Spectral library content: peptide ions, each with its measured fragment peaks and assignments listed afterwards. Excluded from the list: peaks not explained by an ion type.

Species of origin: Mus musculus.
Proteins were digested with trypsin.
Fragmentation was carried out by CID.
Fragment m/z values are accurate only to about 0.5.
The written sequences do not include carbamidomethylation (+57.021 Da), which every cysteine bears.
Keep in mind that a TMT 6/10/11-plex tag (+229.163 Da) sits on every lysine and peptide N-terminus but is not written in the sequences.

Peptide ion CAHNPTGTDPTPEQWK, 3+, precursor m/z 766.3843
376.2 / 72 y1, 433.2 / 39 a2, 458.6 / 204 y5^2+, 484.1 / 45 b7^2+, 525.8 / 98 b8-H2O^2+, 534.8 / 52 b8^2+, 557.8 / 294 y7^2+, 562.2 / 81 y2, 592.2 / 999 b9^2+, 598.0 / 57 b3,
615.3 / 49 y8^2+, 640.8 / 34 b10^2+, 682.2 / 200 b11-H2O^2+, 691.0 / 397 b11^2+, 712.1 / 180 b4, 713.2 / 41 b4 13C, 731.3 / 98 b12-NH3^2+ or b12-H2O^2+, 760.2 / 207 precursor-H2O^3+, 793.4 / 146 y12^2+, 819.2 / 36 y4,
910.4 / 26 b6, 916.4 / 404 y5, 1017.3 / 24 y6, 1114.4 / 383 y7, 1115.4 / 126 y7 13C, 1183.3 / 195 b9, 1184.3 / 58 b9 13C, 1381.5 / 35 b11
Match confidence: 99%

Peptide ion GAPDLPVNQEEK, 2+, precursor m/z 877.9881
287.2 / 78 b1, 330.4 / 108 a2, 358.3 / 195 b2, 376.3 / 146 y1, 377.3 / 29 y1 13C, 505.4 / 123 y2, 506.3 / 30 y2 13C, 570.4 / 999 b4, 571.3 / 419 b4 13C, 634.4 / 68 y3,
683.4 / 303 b5, 1072.5 / 260 y7, 1168.7 / 51 y8-NH3, 1169.7 / 28 y8-NH3 13C, 1185.6 / 328 y8, 1250.7 / 44 b10, 1380.8 / 151 y10-NH3, 1397.6 / 119 y10
Match confidence: 99%